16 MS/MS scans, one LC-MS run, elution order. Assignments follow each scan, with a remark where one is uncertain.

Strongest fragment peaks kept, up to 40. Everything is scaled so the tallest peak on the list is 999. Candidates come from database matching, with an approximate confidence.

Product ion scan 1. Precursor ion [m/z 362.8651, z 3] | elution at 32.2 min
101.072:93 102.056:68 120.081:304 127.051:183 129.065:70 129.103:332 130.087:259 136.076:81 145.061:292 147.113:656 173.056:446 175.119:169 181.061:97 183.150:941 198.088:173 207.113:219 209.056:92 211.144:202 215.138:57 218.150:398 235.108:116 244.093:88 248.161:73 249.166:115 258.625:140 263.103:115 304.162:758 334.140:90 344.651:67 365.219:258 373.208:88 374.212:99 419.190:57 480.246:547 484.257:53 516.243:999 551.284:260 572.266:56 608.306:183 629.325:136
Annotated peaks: 147.11 y1; 572.27 b5; 129.10 y1-H2O; 130.09 y1-NH3; 102.06 immonium E
Peptide call: K[Carbamidomethyl]EAADPLASK
Certainty: 25%
Other possibilities: KE[Carbamidomethyl]AADPLASK, probability 5%

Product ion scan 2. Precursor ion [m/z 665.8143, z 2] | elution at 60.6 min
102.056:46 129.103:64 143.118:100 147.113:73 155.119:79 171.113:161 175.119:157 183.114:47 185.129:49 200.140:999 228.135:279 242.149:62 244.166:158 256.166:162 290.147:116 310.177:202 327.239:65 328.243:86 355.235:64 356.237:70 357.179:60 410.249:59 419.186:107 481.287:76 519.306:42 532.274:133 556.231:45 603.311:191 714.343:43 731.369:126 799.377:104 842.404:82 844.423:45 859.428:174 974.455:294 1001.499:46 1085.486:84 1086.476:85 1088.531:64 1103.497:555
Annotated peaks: 175.12 y1; 290.15 y2; 419.19 y3; 532.27 y4; 603.31 y5; 731.37 y6; 859.43 y7; 974.46 y8; 1103.50 y9; 228.14 b2; 357.18 b3; 714.34 y6-NH3; 842.40 y7-NH3; 1085.49 y9-H2O; 1086.48 y9-NH3; 200.14 a2; 185.13 int AL; 102.06 immonium E
Peptide call: [Carbamidomethyl]-GLEDQQALEDR
Certainty: 60%

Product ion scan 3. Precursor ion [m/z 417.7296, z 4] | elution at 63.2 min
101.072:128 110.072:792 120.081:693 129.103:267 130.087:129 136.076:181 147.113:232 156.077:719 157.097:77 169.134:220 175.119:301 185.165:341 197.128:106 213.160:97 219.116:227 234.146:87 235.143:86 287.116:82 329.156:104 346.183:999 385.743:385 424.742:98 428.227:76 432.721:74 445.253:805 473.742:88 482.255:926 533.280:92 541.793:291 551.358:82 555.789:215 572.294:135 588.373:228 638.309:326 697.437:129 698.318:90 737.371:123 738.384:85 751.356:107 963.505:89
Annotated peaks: 175.12 y1; 346.18 y3; 445.25 y4; 213.16 b2; 424.74 b7^2+; 963.51 b8; 482.26 b8^2+; 555.79 b9^2+; 329.16 y3-NH3; 428.23 y4-NH3; 473.74 b8-NH3^2+; 185.17 a2; 129.10 int VG-CO; 157.10 int VG; 101.07 immonium Q; 110.07 immonium H; 120.08 immonium F
Peptide call: VLK[Carbamidomethyl]QHGQDFLVGNR
Certainty: 45%
Other possibilities: VLKQH[Carbamidomethyl]GQDFLVGNR, probability 20%; [Carbamidomethyl]-VLKQHGQDFLVGNR, probability 5%

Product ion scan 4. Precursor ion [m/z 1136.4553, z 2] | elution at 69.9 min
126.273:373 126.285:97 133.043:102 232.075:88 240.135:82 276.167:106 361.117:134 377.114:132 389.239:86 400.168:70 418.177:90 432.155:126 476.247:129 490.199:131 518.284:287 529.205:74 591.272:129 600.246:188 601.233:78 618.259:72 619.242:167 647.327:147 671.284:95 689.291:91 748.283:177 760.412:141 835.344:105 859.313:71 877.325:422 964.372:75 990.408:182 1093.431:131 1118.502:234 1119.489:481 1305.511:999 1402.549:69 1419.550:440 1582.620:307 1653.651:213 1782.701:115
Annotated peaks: 276.17 y2; 476.25 y4; 591.27 y5; 835.34 y7; 1093.43 y9; 1305.51 y11; 1419.55 y12; 1582.62 y13; 1653.65 y14; 1782.70 y15; 418.18 b4; 618.26 b6; 689.29 b7; 240.14 b3-H2O; 400.17 b4-H2O; 600.25 b6-H2O; 671.28 b7-H2O; 232.08 int C[Carbamidomethyl]A; 361.12 int C[Carbamidomethyl]AE; 432.16 int C[Carbamidomethyl]AEA; 133.04 immonium C(cam)
Peptide call: ASVC[Carbamidomethyl]AEAYNPDEEEDDAETR at M+1
Certainty: 99%
Explained intensity: 53%
Bonds covered: 11 of 19
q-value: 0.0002

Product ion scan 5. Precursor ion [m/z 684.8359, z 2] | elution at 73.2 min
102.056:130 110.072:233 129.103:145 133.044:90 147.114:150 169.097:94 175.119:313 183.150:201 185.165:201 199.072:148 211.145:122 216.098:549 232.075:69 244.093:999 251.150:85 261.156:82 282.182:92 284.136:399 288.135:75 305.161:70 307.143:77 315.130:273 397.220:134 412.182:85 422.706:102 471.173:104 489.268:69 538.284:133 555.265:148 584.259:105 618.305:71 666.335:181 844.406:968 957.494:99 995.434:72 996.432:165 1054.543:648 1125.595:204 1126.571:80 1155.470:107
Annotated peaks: 147.11 y1; 261.16 y2; 489.27 y4; 618.31 y5; 844.41 y7; 422.71 y7^2+; 957.49 y8; 1054.54 y9; 244.09 b2; 315.13 b3; 412.18 b4; 995.43 b9; 129.10 y1-H2O; 216.10 a2; 169.10 int AP; 183.15 int PL-CO; 211.15 int PL; 282.18 int APL; 471.17 int PEED; 584.26 int PEEDI; 102.06 immonium E
Peptide call: [Carbamidomethyl]-GEAPLPEEDINK
Certainty: 40%
Other possibilities: GE[Carbamidomethyl]APLPEEDINK, probability 30%

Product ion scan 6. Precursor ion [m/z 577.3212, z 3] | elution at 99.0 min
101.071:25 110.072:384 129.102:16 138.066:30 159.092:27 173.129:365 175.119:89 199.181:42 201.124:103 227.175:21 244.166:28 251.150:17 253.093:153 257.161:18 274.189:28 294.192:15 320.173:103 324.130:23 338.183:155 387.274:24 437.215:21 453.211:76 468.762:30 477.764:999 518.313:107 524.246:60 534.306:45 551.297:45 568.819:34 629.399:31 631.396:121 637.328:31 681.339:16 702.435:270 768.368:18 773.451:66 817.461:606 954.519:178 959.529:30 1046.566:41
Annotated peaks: 629.40 y5; 773.45 y7; 959.53 y8; 1046.57 y9; 201.12 b2; 129.10 y1-H2O; 173.13 a2; 101.07 immonium Q; 159.09 immonium W
Peptide call: TVIIEQSWGSPK[Carbamidomethyl]VTK
Certainty: 35%

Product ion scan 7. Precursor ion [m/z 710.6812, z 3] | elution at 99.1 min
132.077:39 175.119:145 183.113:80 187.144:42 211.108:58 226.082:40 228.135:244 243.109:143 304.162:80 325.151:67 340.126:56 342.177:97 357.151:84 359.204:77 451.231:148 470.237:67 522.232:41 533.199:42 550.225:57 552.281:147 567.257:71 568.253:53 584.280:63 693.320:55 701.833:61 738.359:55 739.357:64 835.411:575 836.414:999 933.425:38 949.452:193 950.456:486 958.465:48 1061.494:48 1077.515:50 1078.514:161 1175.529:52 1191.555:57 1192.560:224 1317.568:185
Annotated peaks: 175.12 y1; 958.47 y16^2+; 584.28 y10-NH3^2+; 949.45 y16-H2O^2+; 187.14 a2
Peptide call: ITSEQLHHFVQN[Deamidated]NFTSAR
Certainty: 10%
Other possibilities: ITSEQLHHFVQNN[Deamidated]FTSAR, probability 10%; ITSEQ[Deamidated]LHHFVQNNFTSAR, probability 5%; ITSEQLHHFVQ[Deamidated]NNFTSAR, probability 5%

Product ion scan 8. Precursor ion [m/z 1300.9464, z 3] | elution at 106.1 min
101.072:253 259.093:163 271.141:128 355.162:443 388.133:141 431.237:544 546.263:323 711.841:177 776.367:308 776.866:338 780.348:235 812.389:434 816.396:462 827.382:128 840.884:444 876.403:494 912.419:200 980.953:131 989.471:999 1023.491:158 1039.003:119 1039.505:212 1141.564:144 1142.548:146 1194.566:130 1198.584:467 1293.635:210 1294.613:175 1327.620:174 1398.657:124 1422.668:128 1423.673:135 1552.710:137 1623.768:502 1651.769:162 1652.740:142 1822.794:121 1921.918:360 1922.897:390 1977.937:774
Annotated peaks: 431.24 y4; 546.26 y5; 816.40 y9; 1141.56 y12; 1198.58 y13; 1327.62 y14; 1398.66 y15; 1623.77 y17; 812.39 y17^2+; 1977.94 y20; 989.47 y20^2+; 1039.00 y21^2+; 271.14 b3; 1194.57 b11; 1293.64 b12; 1422.67 b13; 711.84 b13^2+; 776.37 b14^2+; 840.88 b15^2+; 876.40 b16^2+; 1921.92 b18; 980.95 y20-NH3^2+; 1294.61 precursor-NH3^3+; 259.09 int EE; 355.16 int PEQ; 388.13 int EEE; 101.07 immonium Q; 776.87 b14^2+ iso1; 1039.51 y21^2+ iso1; 1423.67 b13 iso1
Peptide call: AAQPPVKDEEEVEEEAAVPEQPQAEGPEVGGGVN[Deamidated]GAQR at M+2
Certainty: 90%
Explained intensity: 84%
Bonds covered: 17 of 37

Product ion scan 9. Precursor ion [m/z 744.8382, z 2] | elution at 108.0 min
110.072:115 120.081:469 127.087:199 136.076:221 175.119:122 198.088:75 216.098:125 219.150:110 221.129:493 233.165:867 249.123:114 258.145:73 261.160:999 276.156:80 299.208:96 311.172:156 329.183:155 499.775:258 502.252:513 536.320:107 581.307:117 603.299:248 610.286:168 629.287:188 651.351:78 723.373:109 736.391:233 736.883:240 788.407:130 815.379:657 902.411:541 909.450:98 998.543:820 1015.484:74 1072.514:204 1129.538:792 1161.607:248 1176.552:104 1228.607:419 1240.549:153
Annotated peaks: 610.29 y5; 723.37 y6; 909.45 y7; 1240.55 y10; 249.12 b2; 1176.55 y10-CH4SO; 221.13 a2; 120.08 immonium F
Peptide call: TFSDEWLSM[Oxidation]QTK
Certainty: 70%

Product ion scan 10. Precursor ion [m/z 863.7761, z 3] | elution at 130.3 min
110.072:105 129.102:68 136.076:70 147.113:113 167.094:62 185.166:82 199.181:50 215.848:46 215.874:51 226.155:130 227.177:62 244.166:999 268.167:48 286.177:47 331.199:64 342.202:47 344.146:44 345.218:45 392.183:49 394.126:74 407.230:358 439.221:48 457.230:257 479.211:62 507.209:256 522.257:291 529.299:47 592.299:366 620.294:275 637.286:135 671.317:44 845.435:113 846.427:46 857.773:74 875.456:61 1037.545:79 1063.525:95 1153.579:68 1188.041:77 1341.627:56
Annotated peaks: 147.11 y1; 1037.55 y17^2+; 1153.58 b20^2+; 129.10 y1-H2O; 857.77 precursor-H2O^3+; 110.07 immonium H; 136.08 immonium Y
Peptide call: ASDELH[Carbamidomethyl]YTYLDTFGRPVIVAHK
Certainty: 25%
Other possibilities: ASDELHYTYLDTFGRPVIVAH[Carbamidomethyl]K, probability 10%

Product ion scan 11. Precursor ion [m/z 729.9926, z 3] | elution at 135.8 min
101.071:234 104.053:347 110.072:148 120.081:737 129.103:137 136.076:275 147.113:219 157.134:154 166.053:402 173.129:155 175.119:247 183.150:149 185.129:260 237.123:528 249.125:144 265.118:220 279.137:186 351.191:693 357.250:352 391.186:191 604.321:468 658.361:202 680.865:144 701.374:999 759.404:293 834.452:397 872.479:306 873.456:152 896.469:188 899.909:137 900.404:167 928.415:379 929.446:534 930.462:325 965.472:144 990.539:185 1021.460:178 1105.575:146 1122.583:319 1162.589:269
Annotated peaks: 175.12 y1; 604.32 y5; 701.37 y6; 351.19 y6^2+; 899.91 y18^2+; 928.42 y19^2+; 101.07 immonium Q; 104.05 immonium M; 120.08 immonium F; 900.40 y18^2+ iso1
Peptide call: FGQGSAMEGLGAMGGNPPAFNR with a sodium ion in place of a proton (+21.982 Da); the site is not settled
Certainty: 40%

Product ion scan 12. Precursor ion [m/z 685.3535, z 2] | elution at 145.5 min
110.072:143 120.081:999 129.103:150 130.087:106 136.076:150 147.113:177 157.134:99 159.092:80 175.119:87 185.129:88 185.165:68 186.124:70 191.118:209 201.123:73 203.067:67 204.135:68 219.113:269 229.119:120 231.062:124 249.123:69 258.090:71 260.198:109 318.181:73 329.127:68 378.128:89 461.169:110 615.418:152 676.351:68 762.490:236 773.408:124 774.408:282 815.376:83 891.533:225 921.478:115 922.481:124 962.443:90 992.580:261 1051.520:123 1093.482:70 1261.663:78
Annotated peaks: 147.11 y1; 260.20 y2; 615.42 y5; 762.49 y6; 891.53 y7; 992.58 y8; 231.06 b2; 378.13 b3; 129.10 y1-H2O; 130.09 y1-NH3; 461.17 b4-H2O; 1093.48 b9-NH3; 203.07 a2; 676.35 precursor-H2O^2+; 249.12 int FT; 120.08 immonium F
Peptide call: DDFTEFGK[Carbamidomethyl]LLK
Certainty: 70%

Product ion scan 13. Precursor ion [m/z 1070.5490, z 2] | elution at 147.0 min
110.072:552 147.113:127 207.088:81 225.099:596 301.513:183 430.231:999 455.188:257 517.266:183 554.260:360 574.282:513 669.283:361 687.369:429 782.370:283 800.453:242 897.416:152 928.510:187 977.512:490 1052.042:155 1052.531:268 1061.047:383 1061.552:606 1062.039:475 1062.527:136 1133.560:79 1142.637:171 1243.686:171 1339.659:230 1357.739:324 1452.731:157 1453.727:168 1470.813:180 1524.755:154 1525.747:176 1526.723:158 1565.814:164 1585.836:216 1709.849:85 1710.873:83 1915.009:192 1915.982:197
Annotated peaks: 147.11 y1; 430.23 y4; 517.27 y5; 574.28 y6; 687.37 y7; 800.45 y8; 928.51 y9; 1142.64 y11; 1243.69 y12; 1357.74 y13; 1470.81 y14; 1585.84 y15; 1915.01 y18; 225.10 b2; 455.19 b4; 554.26 b5; 669.28 b6; 782.37 b7; 1339.66 b12; 1452.73 b13; 1565.81 b14; 1709.85 b16; 207.09 b2-H2O; 1061.05 precursor-H2O^2+; 1061.55 precursor-NH3^2+; 110.07 immonium H; 1453.73 b13 iso1
Peptide call: HSTEVDINTTLQILGSPGEK at M+1
Certainty: 50%
Other possibilities: HSTEVDINTTLQLLGSPGEK at M+1, probability 50%

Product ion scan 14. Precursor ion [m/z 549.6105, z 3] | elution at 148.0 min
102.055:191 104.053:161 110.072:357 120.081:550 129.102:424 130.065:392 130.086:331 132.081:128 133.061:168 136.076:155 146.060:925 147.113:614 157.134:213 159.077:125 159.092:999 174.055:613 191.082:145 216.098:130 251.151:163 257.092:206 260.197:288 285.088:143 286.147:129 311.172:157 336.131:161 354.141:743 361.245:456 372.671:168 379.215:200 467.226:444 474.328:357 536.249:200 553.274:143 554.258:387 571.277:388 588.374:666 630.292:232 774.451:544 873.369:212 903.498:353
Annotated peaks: 147.11 y1; 260.20 y2; 361.25 y3; 474.33 y4; 588.37 y5; 774.45 y6; 903.50 y7; 354.14 b3; 467.23 b4; 554.26 b5; 372.67 b6^2+; 873.37 b7; 129.10 y1-H2O; 130.09 y1-NH3; 379.22 y6-NH3^2+; 336.13 b3-H2O; 536.25 b5-H2O; 251.15 int HL; 102.06 immonium E; 110.07 immonium H; 159.09 immonium W
Peptide call: TDHLSW[Trp->Kynurenin]EWNLTIK
Certainty: 90%
Explained intensity: 62%
Bonds covered: 10 of 12
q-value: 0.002

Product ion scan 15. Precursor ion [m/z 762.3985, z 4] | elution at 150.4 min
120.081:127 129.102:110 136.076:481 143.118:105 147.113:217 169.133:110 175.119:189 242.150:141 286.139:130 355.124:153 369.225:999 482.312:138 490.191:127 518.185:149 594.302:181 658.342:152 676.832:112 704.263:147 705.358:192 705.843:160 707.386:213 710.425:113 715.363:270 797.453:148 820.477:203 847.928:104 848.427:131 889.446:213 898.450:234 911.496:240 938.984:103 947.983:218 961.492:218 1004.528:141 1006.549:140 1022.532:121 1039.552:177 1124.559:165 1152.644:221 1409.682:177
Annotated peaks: 175.12 y1; 369.23 y3; 482.31 y4; 710.43 y6; 797.45 y7; 911.50 y8; 1039.55 y9; 1152.64 y10; 658.34 b6; 847.93 b15^2+; 898.45 b16^2+; 947.98 b17^2+; 1004.53 b18^2+; 1022.53 y9-NH3; 889.45 b16-H2O^2+; 938.98 b17-H2O^2+; 242.15 int LQ; 848.43 b15^2+ iso1
Peptide call: KTEEAVPSPK[Carbamidomethyl]PEVMNTVLQNSDLLPPR
Certainty: 25%

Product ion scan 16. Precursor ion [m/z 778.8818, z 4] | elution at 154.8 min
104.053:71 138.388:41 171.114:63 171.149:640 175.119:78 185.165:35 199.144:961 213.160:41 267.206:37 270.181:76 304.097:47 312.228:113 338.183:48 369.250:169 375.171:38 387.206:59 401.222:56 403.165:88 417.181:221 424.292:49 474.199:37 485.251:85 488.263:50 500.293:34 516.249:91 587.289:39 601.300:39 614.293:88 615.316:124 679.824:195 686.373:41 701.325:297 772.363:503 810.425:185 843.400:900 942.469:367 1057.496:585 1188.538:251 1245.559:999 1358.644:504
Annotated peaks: none made
Peptide call: unknown

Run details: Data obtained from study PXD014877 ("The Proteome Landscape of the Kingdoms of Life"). Recorded for this sample: organism: Gallus gallus; fraction: high-pH fraction 7. enzyme=trypsin. Instrument used: Q Exactive. Fragmentation used: HCD.